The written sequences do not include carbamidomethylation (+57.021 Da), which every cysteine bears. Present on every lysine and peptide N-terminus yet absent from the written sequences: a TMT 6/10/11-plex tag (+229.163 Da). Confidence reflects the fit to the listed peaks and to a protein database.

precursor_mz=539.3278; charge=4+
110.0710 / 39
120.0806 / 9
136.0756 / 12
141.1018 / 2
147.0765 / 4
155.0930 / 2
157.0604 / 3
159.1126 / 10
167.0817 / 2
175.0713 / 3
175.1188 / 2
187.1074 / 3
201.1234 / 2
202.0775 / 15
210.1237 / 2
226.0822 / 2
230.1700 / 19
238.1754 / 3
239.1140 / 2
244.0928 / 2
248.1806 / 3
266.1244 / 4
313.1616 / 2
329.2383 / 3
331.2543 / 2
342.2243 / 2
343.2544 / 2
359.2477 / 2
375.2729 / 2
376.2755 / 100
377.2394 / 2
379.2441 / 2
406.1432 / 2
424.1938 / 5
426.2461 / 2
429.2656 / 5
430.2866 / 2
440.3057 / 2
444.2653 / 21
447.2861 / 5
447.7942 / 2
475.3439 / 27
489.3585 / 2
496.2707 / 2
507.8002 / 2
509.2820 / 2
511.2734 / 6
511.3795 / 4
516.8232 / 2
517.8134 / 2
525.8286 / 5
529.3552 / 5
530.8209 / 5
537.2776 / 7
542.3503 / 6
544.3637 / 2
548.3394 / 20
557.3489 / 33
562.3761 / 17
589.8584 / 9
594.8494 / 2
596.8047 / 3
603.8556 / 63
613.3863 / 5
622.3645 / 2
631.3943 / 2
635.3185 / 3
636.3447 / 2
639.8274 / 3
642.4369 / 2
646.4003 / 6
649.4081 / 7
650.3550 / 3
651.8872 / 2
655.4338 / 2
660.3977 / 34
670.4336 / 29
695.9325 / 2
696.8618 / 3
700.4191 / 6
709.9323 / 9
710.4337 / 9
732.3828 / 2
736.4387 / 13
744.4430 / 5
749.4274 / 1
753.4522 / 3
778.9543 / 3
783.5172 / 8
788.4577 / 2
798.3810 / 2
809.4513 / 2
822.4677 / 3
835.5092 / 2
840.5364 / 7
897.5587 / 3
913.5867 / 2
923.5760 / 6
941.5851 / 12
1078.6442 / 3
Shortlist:
- VDIIIGTHQLVSSSVK (confidence 99%)
Mods: only the fixed ones
Chemical formula: C91[13C]8H170N22[15N]2O28
Calculated mass: 2153.2825 Da
Bonds covered: 15 of 15
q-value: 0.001
Protein match: Transcription-repair-coupling factor (mfd, A0A411DR78)
Position in protein: 662-677
Fragment annotation: y_1 = 376.2755, b_9 2+ = 603.8556, immonium H = 110.0710, b_10 2+ = 660.3977, b_3 = 557.3489, b_4 = 670.4336, y_2 = 475.3439, b_2 = 444.2653, tag ion = 230.1700, y_3 = 562.3761, y_5 = 736.4387, b_7 = 941.5851, internal VS-CO = 159.1126, b_11 2+ iso1 = 710.4337, b_11 2+ = 709.9323, b_5 = 783.5172, y_4 = 649.4081, b_6 = 840.5364, b_7-H2O = 923.5760, a_3 = 529.3552, b_12-H2O 2+ = 744.4430, b_8-H2O 2+ = 530.8209, internal GTHQ = 424.1938, internal HQ = 266.1244, internal SS-CO = 147.0765, b_1 = 329.2383, internal SS-H2O = 157.0604, y_2 2+ = 238.1754, internal SS = 175.0713, b_12 2+ = 753.4522, internal VS = 187.1074, b_8 = 1078.6442, b_9-H2O 2+ = 594.8494, a_7 = 913.5867, y_6 = 835.5092, b_10-NH3 2+ = 651.8872, y_3-H2O = 544.3637, a_4 = 642.4369, y_1-NH3 = 359.2477, b_13-NH3 2+ = 788.4577, internal TH = 239.1140, y_4-H2O = 631.3943

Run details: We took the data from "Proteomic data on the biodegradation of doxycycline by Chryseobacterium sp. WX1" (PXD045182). Species of origin: Chryseobacterium sp. P567. A doxycycline-degrading bacterium, Chryseobacterium sp. WX1, was studied to understand the molecular basis of doxycycline degradation. Cells were grown in triplicate in degradation medium with or without doxycycline (50 mg/L) for 24 h, and proteomes were compared by TMT-labelled quantitative proteomics, with the pooled TMT sample fractionated into 14 runs. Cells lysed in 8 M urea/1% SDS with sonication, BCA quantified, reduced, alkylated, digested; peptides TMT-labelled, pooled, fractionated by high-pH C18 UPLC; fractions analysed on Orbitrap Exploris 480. Sample details: strain: WX1; material: cells; time: 24 h; medium: doxycycline degradation medium. The peptides result from digestion with trypsin. The spectra come from Orbitrap Exploris 480, and fragmentation was by HCD.